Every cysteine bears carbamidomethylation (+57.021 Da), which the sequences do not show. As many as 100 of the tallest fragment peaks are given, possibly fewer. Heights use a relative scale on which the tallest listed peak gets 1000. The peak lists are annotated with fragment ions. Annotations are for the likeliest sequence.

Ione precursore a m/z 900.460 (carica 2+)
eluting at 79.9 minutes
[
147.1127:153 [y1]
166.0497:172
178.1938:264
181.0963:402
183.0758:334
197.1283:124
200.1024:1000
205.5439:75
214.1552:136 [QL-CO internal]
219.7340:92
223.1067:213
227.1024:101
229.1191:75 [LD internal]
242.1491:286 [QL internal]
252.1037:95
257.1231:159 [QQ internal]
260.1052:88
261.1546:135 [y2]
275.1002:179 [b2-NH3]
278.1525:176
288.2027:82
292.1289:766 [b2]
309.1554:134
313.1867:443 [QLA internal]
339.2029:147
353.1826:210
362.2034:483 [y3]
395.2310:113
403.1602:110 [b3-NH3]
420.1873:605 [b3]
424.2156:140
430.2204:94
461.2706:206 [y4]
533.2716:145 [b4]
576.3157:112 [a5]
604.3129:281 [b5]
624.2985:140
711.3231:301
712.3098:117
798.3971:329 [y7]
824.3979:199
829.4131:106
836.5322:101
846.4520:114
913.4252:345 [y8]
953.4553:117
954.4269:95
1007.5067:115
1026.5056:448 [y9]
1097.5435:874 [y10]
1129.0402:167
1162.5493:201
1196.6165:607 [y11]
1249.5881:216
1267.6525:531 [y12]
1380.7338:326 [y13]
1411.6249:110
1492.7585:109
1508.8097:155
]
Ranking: {"YQQLAVALDSSYVTNK": "near certain"}
PTMs: none
Theoretical neutral mass: 1798.9101 Da
Backbone bonds with an ion: 12 of 15
Protein: Golgin subfamily A member 2 (GOLGA2, Q08379)
Species: Homo sapiens

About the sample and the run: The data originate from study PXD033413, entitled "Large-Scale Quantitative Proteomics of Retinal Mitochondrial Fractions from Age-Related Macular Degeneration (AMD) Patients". organism=Homo sapiens. Sample conditions: material: retinal pigment epithelium, organelle-enriched fraction; clinical group: early AMD (Minnesota Grading System stage 2). Enzyme used for proteolysis: trypsin. Acquired on Orbitrap Fusion Lumos.